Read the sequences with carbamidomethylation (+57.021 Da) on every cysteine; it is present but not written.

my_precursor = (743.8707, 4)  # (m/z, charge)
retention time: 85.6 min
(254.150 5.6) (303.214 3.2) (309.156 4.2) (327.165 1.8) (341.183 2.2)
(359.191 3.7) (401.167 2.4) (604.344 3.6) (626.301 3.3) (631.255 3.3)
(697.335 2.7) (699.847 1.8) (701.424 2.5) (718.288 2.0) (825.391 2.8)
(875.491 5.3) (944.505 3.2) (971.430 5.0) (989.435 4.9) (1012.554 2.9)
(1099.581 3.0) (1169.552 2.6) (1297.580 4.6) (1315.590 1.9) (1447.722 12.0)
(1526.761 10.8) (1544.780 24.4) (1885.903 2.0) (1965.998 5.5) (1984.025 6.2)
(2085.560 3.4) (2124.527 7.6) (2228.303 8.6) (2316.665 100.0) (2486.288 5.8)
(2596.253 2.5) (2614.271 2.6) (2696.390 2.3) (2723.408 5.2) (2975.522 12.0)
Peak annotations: {"y2 +RK": 303.214, "y5 +SVD": 604.344, "y8 +SAL": 875.491, "y9 +H": 1012.554, "y10 +S": 1099.581, "y14": 1447.722, "y15 +P": 1544.780, "y20": 1984.025, "y26": 2614.271, "b4": 359.191, "b10": 989.435, "b14": 1315.590, "y15-H2O": 1526.761, "y20-H2O": 1965.998, "y26-H2O": 2596.253, "b3-H2O": 254.150, "b4-H2O": 341.183, "b10-H2O": 971.430, "b14-H2O": 1297.580, "internal-TPAG": 327.165, "internal-PSTD": 401.167, "internal-PSTDET": 631.255}
Proposed sequence: ATVSPSTDETPAGTLPGGSFSHSALSVDRK (highly likely)
Elemental formula: C126H202N36O47; Calculated monoisotopic mass: 2971.4523 Da; Explained intensity: 41%; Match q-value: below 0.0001; Neutral mass: 2971.454 Da; Order not fixed by the main ion series: A1-S4, P5-T10, P11-T14, G17-F20, S23-L25, S26-D28, R29-K30

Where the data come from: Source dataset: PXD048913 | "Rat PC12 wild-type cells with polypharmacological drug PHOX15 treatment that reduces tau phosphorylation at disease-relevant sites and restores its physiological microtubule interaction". The biological material was derived from Rattus norvegicus. Digestion: trypsin. Acquisition instrument: Q Exactive.